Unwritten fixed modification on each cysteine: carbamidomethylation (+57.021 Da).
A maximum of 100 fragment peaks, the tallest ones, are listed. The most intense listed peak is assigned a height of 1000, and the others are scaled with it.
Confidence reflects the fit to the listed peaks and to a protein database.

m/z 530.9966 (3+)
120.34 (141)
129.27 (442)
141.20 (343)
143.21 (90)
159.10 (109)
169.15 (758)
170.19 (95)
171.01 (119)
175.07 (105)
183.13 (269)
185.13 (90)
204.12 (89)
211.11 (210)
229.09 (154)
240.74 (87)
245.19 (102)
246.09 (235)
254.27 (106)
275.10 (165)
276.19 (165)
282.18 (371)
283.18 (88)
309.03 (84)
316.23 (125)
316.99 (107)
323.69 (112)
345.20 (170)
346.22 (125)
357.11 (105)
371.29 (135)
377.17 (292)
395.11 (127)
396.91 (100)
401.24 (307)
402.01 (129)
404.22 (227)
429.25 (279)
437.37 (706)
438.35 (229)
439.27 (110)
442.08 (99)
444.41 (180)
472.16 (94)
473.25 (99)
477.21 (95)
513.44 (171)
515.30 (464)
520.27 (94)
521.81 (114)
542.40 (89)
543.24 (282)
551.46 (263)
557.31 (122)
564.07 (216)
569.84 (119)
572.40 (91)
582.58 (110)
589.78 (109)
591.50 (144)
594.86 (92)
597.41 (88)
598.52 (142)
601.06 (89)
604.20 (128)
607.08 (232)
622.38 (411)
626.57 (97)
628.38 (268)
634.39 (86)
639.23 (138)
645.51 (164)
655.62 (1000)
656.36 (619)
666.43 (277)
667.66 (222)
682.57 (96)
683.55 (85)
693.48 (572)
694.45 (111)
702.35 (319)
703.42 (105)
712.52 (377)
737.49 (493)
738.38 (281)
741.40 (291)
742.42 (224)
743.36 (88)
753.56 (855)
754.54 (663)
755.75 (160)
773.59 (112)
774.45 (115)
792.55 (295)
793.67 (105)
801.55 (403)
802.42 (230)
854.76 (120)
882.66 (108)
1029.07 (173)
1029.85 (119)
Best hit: APLPALFKPLAPTVR (secure)
Formula: C77H127N19O17 | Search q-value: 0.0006 | Protein: Polysaccharide biosynthesis enzyme WcbI domain-containing protein (KEC54_27595, A0AAX3WHT2) | Protein positions: 2-16
Fragment annotation: {"y1": 175.07, "y4": 472.16, "y5": 543.24, "y6": 656.36, "y7": 753.56, "y7(2+)": 377.17, "y9(2+)": 515.30, "y11(2+)": 607.08, "y12(2+)": 655.62, "y12(3+)": 437.37, "b2": 169.15, "b3": 282.18, "a2": 141.20, "a3": 254.27}

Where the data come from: This sample is of Methylorubrum extorquens PA1 origin. Protein cleavage by trypsin. The fragmentation method was HCD, and the measurements were made on Orbitrap Fusion. Expect fragment mass errors of up to 0.5 m/z.